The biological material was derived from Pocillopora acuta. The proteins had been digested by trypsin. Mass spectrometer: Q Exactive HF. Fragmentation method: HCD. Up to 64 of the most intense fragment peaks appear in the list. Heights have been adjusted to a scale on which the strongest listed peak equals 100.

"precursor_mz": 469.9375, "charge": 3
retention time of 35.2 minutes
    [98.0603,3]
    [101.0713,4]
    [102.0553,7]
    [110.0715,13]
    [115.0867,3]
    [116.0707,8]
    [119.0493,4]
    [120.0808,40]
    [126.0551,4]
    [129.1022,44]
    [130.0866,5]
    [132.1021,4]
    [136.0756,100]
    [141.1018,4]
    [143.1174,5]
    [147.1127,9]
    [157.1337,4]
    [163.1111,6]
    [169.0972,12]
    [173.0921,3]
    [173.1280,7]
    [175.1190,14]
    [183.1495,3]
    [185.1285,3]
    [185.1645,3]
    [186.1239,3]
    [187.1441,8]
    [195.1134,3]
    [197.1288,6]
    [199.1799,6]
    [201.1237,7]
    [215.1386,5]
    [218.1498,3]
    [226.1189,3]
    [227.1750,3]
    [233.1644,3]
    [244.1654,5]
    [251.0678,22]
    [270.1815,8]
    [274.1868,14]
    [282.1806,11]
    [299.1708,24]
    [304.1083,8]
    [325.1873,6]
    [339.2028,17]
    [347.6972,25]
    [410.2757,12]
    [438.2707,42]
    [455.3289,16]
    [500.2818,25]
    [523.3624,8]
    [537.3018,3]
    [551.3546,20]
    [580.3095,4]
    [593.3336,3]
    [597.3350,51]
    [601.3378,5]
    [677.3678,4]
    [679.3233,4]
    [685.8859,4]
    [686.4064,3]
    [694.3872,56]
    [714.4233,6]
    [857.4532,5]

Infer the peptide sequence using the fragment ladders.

The precursor has m/z 469.9375 and charge 3+, which gives a neutral mass of 1406.791 Da.

Starting from water plus a proton (19.018), the y series reads from the C-terminus:
y1 175.1190: +156.1012 = R
y2 274.1868: +99.0678 = V
y4 500.2818: +226.0950 = a gap that fits E + P (order open)
y5 597.3350: +97.0532 = P
y6 694.3872: +97.0522 = P
y7 857.4532: +163.0660 = Y
MH+ - last y ion: 550.34 = an unread stretch

b ladder, read from the N-terminal end, beginning with a proton (1.007):
b2 169.0972: +168.0899 = a gap that fits A + P (order open)
b3 282.1806: +113.0834 = L/I
b4 339.2028: +57.0222 = G
b5 438.2707: +99.0679 = V
b6 551.3546: +113.0839 = L/I
b7 714.4233: +163.0687 = Y

Sequence with mass gaps: [168.0899 Da]LGVLYPP[226.0950 Da]VR. L is written for L/I.

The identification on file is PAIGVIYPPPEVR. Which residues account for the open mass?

Gap 168.0899 -> PA (168.090)
Gap 226.0950 -> PE (226.095)
Whole peptide: calculated 1406.792 Da, measured 1406.791.

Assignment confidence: high
Annotated peaks: imm E 102.0553 | imm Y 136.0756 | a2+ 141.1018 | int. AI-CO 157.1337 | b2+ 169.0972 | y1+ 175.1190 | int. AI 185.1285 | int. PP 195.1134 | int. IGV 270.1815 | y2+ 274.1868 | b3+ 282.1806 | y5++ 299.1708 | b4+ 339.2028 | y6++ 347.6972 | a5+ 410.2757 | b5+ 438.2707 | y4+ 500.2818 | a6+ 523.3624 | b6+ 551.3546 | y5-NH3+ 580.3095 | y5+ 597.3350 | y6-NH3+ 677.3678 | y6+ 694.3872 | b7+ 714.4233 | y7+ 857.4532